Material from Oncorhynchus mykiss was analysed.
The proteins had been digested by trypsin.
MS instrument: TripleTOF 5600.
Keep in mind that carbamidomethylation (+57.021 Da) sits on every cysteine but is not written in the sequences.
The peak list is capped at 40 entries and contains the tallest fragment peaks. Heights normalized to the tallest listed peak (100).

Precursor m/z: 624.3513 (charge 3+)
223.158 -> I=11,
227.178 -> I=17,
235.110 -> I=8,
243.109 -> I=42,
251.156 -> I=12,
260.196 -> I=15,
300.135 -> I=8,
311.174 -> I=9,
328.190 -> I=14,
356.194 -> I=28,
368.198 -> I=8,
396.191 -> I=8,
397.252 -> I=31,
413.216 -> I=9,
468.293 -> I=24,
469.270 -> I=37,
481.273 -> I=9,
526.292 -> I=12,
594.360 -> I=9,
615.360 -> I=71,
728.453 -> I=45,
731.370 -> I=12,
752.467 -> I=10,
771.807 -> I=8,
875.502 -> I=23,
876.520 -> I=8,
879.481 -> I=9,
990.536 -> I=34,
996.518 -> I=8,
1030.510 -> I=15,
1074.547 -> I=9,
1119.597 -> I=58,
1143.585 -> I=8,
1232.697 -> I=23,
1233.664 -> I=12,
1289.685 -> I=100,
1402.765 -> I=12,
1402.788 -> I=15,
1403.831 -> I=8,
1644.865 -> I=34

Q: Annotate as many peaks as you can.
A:
| m/z | ion |
|---|---|
| 260.196 | y2 |
| 397.252 | y3 |
| 468.293 | y4 |
| 615.360 | y5 |
| 728.453 | y6 |
| 875.502 | y7 |
| 990.536 | y8 |
| 1119.597 | y9 |
| 1289.685 | y11 |
| 1402.765 | y12 |
| 1644.865 | y15 |
| 879.481 | y16^2 |
| 227.178 | b2 |
| 469.270 | b5 |
| 752.467 | b8 |
| 996.518 | b10 |
| 1143.585 | b11 |
| 243.109 | int(GGQ) |
| 356.194 | int(LGGQ) |

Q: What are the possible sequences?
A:
* LLGGQIGLEDFIFAHIK 99%

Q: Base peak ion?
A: m/z 1289.685 is identified as y11, representing the last 11 residues (GLEDFIFAHIK), charge 1+.

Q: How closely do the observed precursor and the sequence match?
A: The deviation from the calculated m/z of 624.3524 is -1.7 ppm.